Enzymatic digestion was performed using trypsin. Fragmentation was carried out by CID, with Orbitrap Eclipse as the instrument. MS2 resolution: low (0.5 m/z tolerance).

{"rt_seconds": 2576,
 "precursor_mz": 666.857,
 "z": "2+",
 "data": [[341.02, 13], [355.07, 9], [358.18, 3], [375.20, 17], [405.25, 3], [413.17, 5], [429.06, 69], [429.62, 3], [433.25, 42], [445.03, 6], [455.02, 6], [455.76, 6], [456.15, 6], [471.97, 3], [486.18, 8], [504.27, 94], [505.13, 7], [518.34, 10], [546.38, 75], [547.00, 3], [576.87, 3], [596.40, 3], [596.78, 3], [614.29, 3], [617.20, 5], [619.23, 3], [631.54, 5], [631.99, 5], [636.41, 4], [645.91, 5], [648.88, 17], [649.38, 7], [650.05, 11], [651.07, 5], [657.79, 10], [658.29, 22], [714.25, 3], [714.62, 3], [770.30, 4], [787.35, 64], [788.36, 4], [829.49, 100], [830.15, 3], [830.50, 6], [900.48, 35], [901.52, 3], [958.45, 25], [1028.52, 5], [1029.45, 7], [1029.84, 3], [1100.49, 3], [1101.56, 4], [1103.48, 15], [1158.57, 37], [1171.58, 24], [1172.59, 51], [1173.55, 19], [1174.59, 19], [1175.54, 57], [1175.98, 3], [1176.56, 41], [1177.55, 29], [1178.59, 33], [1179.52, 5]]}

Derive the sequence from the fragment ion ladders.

The precursor at m/z 666.857, charge 2+, has a neutral mass of 1331.699 Da.

From a start of water plus a proton (19.018), the y ions read from the C-terminal end:
y ion 375.20: +356.18 = a gap that this step does not resolve
y ion 504.27: +129.07 = E
y ion 619.23: +114.96 = D
y ion 787.35: +168.12 = a gap (could be A + P, in either order)
y ion 900.48: +113.13 = L/I
Interval from the last y ion to the full peptide (MH+): 432.23 = Q with the terminal +304.21

b series, read from the N-terminus, starting from a proton (1.007):
b1 433.25: +432.24 = Q with the terminal +304.21
b2 546.38: +113.13 = L/I
b ion 829.49: +283.11 = a gap (could be P + W, in either order)
b ion 958.45: +128.96 = E
b ion 1029.45: +71.00 = A
b ion 1158.57: +129.12 = E
Delta mass, final b ion to full peptide (MH+ minus water): 156.13 = R

What the steps support is [TMTpro]-QL[168.12 Da]DEAER; they leave the rest open. Leu and Ile weigh the same, so both are written L.

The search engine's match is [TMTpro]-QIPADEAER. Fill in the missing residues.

- PA: calculated 168.090, observed 168.12
The peptide's calculated mass is 1331.701 Da.

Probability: 99%
Peak assignments:
b5+	829.49
y4+	504.27
b2+	546.38
y7+	787.35
b1+	433.25
b8+	1158.57
y8+	900.48
b6+	958.45
y3+	375.20
a2+	518.34
p-H2O++	657.79
y4-H2O+	486.18
b7+	1029.45
y4+ 13C	505.13
y7-NH3+	770.30
y7+ 13C	788.36
y5+	619.23
y8+ 13C	901.52
a1+	405.25
y3-NH3+	358.18